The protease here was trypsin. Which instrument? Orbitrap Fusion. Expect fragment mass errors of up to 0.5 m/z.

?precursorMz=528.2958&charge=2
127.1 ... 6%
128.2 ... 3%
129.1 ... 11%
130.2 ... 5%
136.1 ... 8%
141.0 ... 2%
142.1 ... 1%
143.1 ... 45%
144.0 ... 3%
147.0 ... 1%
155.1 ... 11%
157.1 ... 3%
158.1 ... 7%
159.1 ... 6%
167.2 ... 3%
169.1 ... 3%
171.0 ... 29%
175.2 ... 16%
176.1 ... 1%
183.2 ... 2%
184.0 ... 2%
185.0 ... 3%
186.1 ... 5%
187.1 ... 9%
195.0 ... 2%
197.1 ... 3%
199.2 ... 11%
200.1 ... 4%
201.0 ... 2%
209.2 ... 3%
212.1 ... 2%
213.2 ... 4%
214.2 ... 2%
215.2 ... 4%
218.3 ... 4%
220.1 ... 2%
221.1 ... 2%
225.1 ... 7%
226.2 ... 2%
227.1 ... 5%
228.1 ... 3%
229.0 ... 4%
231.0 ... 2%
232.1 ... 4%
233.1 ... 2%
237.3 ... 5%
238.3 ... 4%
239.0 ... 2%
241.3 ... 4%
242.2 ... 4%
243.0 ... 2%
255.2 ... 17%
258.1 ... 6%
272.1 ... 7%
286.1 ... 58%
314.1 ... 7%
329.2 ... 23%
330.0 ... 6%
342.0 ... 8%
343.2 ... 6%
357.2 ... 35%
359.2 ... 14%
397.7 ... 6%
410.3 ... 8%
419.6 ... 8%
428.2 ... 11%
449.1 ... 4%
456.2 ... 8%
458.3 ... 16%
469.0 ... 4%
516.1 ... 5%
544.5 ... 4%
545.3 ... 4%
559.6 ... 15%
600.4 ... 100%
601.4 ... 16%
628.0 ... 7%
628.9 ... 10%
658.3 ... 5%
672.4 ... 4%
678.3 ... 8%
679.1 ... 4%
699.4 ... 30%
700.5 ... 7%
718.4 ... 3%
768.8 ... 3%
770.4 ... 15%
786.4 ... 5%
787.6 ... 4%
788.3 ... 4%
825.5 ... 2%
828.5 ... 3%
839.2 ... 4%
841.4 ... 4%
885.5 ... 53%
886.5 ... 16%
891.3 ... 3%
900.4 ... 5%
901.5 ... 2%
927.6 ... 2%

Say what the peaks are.
175.2 → y1 +R
272.1 → y2 +P
359.2 → y3 +S
458.3 → y4 +V
600.4 → y6 +AA
699.4 → y7 +V
770.4 → y8 +A
885.5 → y9 +D
171.0 → b2 +AV
286.1 → b3 +D
357.2 → b4 +A
456.2 → b5 +V
157.1 → y1-H2O
158.1 → y1-NH3
255.2 → y2-NH3
143.1 → a2
258.1 → a3
329.2 → a4
601.4 → y6 isotope
700.5 → y7 isotope
886.5 → y9 isotope

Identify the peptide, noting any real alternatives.
AVDAVAAVSPR
Match confidence: 99%

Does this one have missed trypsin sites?
No site was missed.

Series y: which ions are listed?
y1, y2, y3, y4, y6, y7, y8 and y9.

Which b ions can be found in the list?
b2, b3, b4 and b5.

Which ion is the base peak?
The ion at m/z 600.4 is y6, corresponding to the last 6 residues (AAVSPR), charge 1+.